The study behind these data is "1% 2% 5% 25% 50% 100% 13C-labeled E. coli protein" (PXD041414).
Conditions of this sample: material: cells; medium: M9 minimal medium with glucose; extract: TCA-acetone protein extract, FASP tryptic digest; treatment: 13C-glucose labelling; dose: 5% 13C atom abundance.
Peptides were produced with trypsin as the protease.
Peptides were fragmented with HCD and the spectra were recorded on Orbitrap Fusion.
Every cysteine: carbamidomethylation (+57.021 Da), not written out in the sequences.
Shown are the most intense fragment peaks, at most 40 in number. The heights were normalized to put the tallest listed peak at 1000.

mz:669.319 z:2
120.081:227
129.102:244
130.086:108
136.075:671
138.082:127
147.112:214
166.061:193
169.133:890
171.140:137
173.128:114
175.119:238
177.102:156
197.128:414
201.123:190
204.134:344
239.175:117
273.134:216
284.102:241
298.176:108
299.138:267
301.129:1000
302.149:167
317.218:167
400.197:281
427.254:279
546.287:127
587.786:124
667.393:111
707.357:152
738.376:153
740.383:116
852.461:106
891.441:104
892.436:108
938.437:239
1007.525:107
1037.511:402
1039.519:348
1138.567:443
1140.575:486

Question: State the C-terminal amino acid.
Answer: Residue: lysine (K).

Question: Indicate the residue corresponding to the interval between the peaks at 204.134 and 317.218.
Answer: Peak-to-peak difference 113.084; matches leucine or isoleucine (L/I), residue mass 113.084.

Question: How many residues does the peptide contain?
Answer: 12 amino acid residues.

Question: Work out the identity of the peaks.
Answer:
301.129,b2+
136.075,Imm-Y
1037.511,y10+
204.134,y2+
400.197,b3+
129.102,y1-H2O+
938.437,y9+
120.081,Imm-F
273.134,a2+
147.112,y1+
317.218,y3+
546.287,y6+
587.786,y11++
130.086,y1-NH3+

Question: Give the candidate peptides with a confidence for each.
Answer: YHVNFMGGDLGK
Match confidence: 99%

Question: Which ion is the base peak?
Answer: That's b2+ at m/z 301.129, in other words the first 2 residues (YH), charge 1+.

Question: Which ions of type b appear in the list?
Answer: b2 and b3.

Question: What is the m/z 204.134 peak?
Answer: The signal at m/z 204.134 is annotated y2+: the last 2 residues (GK), charge 1+.